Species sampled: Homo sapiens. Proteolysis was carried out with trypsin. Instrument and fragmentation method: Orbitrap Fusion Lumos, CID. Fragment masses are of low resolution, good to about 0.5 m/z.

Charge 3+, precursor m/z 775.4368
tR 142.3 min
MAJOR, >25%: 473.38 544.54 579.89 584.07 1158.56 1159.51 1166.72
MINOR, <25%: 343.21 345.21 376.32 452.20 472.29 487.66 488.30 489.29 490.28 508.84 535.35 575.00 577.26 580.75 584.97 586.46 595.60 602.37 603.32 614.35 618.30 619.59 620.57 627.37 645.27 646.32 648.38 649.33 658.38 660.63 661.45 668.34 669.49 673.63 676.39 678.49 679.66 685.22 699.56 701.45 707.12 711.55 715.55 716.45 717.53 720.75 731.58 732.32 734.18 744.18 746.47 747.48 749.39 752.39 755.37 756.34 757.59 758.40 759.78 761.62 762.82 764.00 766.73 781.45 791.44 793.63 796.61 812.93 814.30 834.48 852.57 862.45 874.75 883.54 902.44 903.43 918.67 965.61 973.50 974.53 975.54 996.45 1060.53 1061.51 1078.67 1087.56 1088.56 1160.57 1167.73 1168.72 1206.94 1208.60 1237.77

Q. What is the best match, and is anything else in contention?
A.
  [TMT6plex]-SYFM[Oxidation]EAIAPPLLQELK[TMT6plex] (0.99)

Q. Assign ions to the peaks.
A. y1 (376.32) | b8^2+ (579.89) | y8^2+ (584.07) | y3 (618.30) | y9^2+ or b9-H2O^2+ (619.59) | b3 (627.37) | y11^2+ (711.55) | y4 (746.47) | b4-H2O (756.34) | b5 (903.43) | b14^2+ (918.67) | b6 (974.53) | b6 M+1 (975.54) | b7 (1087.56) | b7 M+1 (1088.56) | b8 (1158.56) | b8 M+1 (1159.51) | y8 (1166.72) | y8 M+1 (1167.73) | y9 (1237.77)

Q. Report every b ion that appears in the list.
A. b3, b5, b6, b7, b8 and b14.